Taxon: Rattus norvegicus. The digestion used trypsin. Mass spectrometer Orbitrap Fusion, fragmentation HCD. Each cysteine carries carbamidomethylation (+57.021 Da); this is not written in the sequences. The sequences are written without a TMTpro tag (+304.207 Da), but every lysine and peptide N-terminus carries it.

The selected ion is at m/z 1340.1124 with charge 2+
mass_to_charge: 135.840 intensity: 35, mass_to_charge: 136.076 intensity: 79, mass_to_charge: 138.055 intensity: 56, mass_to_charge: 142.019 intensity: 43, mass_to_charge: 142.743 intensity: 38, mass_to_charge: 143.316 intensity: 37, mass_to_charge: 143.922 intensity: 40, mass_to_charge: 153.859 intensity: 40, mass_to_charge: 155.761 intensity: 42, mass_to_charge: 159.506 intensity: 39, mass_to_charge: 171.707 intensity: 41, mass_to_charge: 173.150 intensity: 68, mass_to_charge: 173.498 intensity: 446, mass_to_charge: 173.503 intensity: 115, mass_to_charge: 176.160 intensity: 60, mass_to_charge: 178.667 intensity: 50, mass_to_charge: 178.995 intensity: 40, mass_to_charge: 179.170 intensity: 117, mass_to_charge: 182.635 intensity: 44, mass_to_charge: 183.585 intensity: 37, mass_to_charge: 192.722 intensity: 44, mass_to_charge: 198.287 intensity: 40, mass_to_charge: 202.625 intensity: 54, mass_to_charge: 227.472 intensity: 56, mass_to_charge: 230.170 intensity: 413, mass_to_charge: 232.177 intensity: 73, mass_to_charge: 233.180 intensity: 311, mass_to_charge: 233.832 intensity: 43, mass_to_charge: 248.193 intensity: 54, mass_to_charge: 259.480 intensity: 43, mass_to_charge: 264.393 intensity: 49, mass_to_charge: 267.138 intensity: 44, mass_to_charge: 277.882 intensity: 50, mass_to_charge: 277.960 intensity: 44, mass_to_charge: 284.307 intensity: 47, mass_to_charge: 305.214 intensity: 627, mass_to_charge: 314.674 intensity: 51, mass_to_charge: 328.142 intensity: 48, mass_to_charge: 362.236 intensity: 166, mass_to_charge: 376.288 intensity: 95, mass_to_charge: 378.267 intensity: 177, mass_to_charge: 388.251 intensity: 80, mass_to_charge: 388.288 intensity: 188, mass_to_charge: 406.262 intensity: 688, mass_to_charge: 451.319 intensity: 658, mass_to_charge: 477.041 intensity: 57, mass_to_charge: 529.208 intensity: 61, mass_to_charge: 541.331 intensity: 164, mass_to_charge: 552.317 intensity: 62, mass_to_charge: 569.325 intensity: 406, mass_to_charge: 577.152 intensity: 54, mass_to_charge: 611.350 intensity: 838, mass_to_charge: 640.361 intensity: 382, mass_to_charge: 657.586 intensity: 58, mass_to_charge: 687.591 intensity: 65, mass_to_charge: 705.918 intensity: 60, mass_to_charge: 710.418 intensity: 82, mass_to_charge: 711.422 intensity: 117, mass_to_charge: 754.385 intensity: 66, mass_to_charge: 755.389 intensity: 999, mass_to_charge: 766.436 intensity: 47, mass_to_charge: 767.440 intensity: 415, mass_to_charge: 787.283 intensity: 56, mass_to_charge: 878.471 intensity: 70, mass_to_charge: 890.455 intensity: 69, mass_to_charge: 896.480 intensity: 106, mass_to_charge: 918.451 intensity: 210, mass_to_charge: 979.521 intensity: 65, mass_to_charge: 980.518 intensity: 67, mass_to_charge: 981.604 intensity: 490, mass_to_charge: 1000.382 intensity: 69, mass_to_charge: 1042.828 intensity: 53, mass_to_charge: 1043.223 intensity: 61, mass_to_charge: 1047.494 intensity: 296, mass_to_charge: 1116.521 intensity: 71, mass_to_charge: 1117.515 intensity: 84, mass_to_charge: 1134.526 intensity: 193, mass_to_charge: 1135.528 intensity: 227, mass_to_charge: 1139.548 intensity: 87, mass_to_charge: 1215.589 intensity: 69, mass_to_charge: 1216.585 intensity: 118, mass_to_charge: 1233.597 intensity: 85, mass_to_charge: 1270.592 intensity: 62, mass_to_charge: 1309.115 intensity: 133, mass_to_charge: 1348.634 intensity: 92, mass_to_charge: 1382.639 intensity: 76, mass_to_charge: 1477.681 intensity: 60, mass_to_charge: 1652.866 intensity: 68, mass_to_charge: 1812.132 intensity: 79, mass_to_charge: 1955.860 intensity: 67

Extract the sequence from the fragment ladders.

The precursor at m/z 1340.1124 with charge 2+ has a neutral mass of 2678.210 Da.

Stepping through the y ions from the C-terminus, beginning from water plus a proton (19.018):
y1 451.319: +432.301 = K(+304.21)
y2 611.350: +160.031 = C(+57.02)
y3 710.418: +99.068 = V
y4 767.440: +57.022 = G
y5 896.480: +129.040 = E
From the end of the y ladder to the whole peptide (MH+): 1782.74 = an unassigned stretch

The b-ion series, read from the N-terminus, with a start of 1.007 (one proton):
b1 406.262: +405.255 = T with the terminal +304.21
b2 569.325: +163.063 = Y
b3 640.361: +71.036 = A
b4 755.389: +115.028 = D
b5 918.451: +163.062 = Y
b6 1047.494: +129.043 = E
b7 1134.526: +87.032 = S
b8 1233.597: +99.071 = V

From b 1233.597, y 896.480 and the neutral mass: 550.15 = an unassigned stretch

These steps get as far as TYADYESV<gap 550.15>EGVCK, leaving the gaps open.

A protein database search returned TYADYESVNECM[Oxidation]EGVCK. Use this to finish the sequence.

The gap of 550.15 is NEC[Carbamidomethyl]M[Oxidation], calculated 550.152.
Peptide mass: 2678.216 Da (calculated).

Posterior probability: 0.99
Peaks accounted for:
136.076: immonium Y
305.214: cleaved tag
378.267: a1
406.262: b1
451.319: y1
541.331: a2
569.325: b2
611.350: y2
640.361: b3
710.418: y3
755.389: b4
767.440: y4
878.471: y5-H2O
890.455: a5
896.480: y5
918.451: b5
979.521: y6-CH4SO
980.518: y6-CH4SO isotope
1047.494: b6
1116.521: b7-H2O
1117.515: b7-H2O isotope
1134.526: b7
1135.528: b7 isotope
1139.548: y7-CH4SO
1215.589: b8-H2O
1233.597: b8
1382.639: y9-CH4SO